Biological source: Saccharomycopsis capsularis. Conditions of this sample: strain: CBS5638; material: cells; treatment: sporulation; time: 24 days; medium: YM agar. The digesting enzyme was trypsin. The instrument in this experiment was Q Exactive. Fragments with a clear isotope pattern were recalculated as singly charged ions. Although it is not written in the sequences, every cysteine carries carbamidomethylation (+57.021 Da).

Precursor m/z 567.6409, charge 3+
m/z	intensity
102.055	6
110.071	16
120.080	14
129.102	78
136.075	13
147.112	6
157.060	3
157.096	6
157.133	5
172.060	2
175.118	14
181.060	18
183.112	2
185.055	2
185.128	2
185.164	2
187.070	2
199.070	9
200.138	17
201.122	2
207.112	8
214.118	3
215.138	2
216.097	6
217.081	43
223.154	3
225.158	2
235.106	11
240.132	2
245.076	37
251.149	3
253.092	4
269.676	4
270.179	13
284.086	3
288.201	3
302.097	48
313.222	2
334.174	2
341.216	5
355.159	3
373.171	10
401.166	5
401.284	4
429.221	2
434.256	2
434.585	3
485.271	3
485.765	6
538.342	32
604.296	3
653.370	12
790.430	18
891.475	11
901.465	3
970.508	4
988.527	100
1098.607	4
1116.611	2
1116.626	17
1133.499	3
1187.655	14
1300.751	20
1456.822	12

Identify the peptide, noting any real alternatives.
DEGVLAKPTHDHIIR
P(correct): 99%
Could also be: none in contention

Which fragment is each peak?
mz,ion
102.055,imm(E)
110.071,imm(H)
129.102,int GV-CO
157.096,int GV
157.133,int LA-CO
175.118,y1
185.128,int LA
187.070,int EG
200.138,int AK
217.081,a2
223.154,int HI-CO
245.076,b2
251.149,int HI
253.092,int HD
269.676,y4^2
270.179,int GVL
284.086,b3-H2O
288.201,y2
302.097,b3
313.222,int LAK
341.216,int GVLA
373.171,a4
401.166,b4
401.284,y3
485.765,y8-H2O^2
538.342,y4
653.370,y5
790.430,y6
891.475,y7
970.508,y8-H2O
988.527,y8
1098.607,y9-H2O
1116.626,y9
1187.655,y10
1300.751,y11
1456.822,y13

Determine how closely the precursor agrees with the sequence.
The theoretical value, m/z 567.6408, yields a relative error of +0.2 ppm.